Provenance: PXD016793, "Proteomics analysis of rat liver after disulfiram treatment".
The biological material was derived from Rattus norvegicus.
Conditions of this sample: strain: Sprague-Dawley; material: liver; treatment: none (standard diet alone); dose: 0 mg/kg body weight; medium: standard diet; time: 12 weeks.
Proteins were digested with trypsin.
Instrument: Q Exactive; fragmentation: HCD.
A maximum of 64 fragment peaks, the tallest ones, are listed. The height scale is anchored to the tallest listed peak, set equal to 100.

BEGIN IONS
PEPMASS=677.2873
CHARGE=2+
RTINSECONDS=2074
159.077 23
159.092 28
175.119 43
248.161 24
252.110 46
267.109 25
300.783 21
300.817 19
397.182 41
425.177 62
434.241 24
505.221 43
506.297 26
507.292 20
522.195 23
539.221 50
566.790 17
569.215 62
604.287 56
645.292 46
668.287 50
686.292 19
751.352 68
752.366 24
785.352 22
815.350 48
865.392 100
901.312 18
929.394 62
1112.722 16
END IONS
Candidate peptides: {"TGEHNFVSC(+57.02)M(+15.99)R": "very strong, 99%"}
Chemical formula: C54H84N18O19S2 | Calculated mass: 1352.5602 Da | Mass error: -0.1 ppm | Intensity explained: 79% | Backbone bonds with an ion: 6 of 10 | Measured neutral mass: 1352.560 Da | Order taken from the database: T1-G2, E3-H4, S8-M10
Fragment matches: 175.119 y1 +R, 569.215 y4 +SC(+57.02)M(+15.99), 668.287 y5 +V, 815.350 y6 +F, 929.394 y7 +N, 159.077 b2 +TG, 425.177 b4 +EH, 539.221 b5 +N, 686.292 b6 +F, 785.352 b7 +V, 505.221 y4-CH4SO, 604.287 y5-CH4SO, 751.352 y6-CH4SO, 865.392 y7-CH4SO, 522.195 b5-NH3, 397.182 a4, 645.292 parent-CH4SO^2, 252.110 int. HN, 267.109 int. EH